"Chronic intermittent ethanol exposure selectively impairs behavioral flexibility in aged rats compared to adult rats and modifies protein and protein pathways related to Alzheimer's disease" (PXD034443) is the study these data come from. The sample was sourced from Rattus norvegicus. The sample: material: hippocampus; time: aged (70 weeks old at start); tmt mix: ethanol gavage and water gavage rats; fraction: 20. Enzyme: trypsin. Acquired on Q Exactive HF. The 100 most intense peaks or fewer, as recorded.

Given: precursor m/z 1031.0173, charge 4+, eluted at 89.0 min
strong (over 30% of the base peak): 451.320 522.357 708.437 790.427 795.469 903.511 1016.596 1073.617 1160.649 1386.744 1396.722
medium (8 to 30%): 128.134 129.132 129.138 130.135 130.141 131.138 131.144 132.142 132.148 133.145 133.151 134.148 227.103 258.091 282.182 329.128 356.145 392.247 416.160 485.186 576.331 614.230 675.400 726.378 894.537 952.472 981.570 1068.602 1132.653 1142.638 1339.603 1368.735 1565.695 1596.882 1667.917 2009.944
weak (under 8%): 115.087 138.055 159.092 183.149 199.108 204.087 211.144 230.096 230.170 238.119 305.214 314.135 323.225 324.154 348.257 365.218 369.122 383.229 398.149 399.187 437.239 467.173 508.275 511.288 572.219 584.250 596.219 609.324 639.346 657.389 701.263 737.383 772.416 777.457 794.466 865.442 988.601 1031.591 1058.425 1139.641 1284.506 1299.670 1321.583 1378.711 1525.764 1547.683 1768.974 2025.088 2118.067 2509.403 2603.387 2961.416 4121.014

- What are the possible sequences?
  [+304.2071]-SPSVDLLGSPEPLATQQSPEEEEPC[+57.0215]ASSVSWAK[+304.2071]
How sure: 99%

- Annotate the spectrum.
  tag reporter at 128.134, tag reporter at 129.132, tag reporter at 129.138, tag reporter at 130.135, tag reporter at 130.141, tag reporter at 131.138, tag reporter at 131.144, tag reporter at 132.142, tag reporter at 132.148, tag reporter at 133.145, tag reporter at 133.151, tag reporter at 134.148, imm. W at 159.092, int. PL-CO at 183.149, int. PE-CO at 199.108, int. PL at 211.144, int. PE at 227.103, int. PC[+57.0215]-CO at 230.096, int. PC[+57.0215] at 258.091, int. PLA at 282.182, tag ion at 305.214, int. SPE at 314.135, int. PEP at 324.154, int. PC[+57.0215]A at 329.128, int. PEE at 356.145, int. PLAT at 383.229, b1 at 392.247, int. PSVD at 399.187, int. PC[+57.0215]AS at 416.160, int. PEPL at 437.239, y1 at 451.320, int. PEEE at 485.186, int. PEPLA at 508.275, int. PLATQ at 511.288, y2 at 522.357, b3 at 576.331, int. PEPLAT at 609.324, int. PEEEE at 614.230, int. PLATQQ at 639.346, b4-H2O at 657.389, b4 at 675.400, y3 at 708.437, b5-H2O at 772.416, y4-H2O at 777.457, b5 at 790.427, y4 at 795.469, y5 at 894.537, b6 at 903.511, y6 at 981.570, a7 at 988.601, b7 at 1016.596, y7 at 1068.602, b8 at 1073.617, a9 at 1132.653, y8 at 1139.641, b9-H2O at 1142.638, b9 at 1160.649, y9 at 1299.670, b11-H2O at 1368.735, y10-H2O at 1378.711, b11 at 1386.744, y10 at 1396.722, y11 at 1525.764, b13 at 1596.882, b14 at 1667.917, b15 at 1768.974, y15 at 2009.944, b17 at 2025.088, y24 at 2961.416

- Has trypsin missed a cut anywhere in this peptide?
  Count: 0.

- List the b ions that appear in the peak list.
  b1, b3, b4, b5, b6, b7, b8, b9, b11, b13, b14, b15 and b17.

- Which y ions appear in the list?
  y1, y2, y3, y4, y5, y6, y7, y8, y9, y10, y11, y15 and y24.